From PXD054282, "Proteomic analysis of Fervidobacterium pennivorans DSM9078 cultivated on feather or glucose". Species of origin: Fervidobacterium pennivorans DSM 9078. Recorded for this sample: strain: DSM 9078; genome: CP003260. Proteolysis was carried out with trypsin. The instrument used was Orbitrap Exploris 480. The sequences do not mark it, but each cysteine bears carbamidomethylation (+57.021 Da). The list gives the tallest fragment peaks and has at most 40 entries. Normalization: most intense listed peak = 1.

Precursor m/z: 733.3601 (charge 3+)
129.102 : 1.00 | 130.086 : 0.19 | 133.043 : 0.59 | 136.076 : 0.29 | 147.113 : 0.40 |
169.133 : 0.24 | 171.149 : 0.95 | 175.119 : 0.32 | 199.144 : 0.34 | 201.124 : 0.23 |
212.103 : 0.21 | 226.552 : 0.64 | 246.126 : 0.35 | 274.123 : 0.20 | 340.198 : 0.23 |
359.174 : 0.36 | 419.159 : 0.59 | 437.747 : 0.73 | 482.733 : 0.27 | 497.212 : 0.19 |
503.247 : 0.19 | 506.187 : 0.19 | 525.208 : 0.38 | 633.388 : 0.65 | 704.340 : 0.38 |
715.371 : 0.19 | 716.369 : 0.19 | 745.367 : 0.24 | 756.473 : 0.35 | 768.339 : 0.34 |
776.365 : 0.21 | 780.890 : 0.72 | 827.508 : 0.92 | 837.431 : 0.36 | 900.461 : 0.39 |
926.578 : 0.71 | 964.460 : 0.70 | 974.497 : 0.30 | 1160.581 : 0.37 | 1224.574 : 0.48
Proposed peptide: VVCLSTDKAPYPVNAM[+15.9949]GMTK
How sure: likely
Also possible: VVCLSTDKAPYPVNAMGM[+15.9949]TK [long shot]
Localization is not certain.
From protein: UDP-glucose 4-epimerase (Ferpe_0104, H9U9S3); Neutral mass: 2197.058 Da
What each peak is (top candidate): 147.113 = y1, 768.339 = y7, 964.460 = y9, 482.733 = y9^2+, 1224.574 = y11, 199.144 = b2, 359.174 = b3, 974.497 = b9, 129.102 = y1-18, 130.086 = y1-17, 704.340 = y7-64, 900.461 = y9-64, 1160.581 = y11-64, 171.149 = a2, 133.043 = imm C(cam), 136.076 = imm Y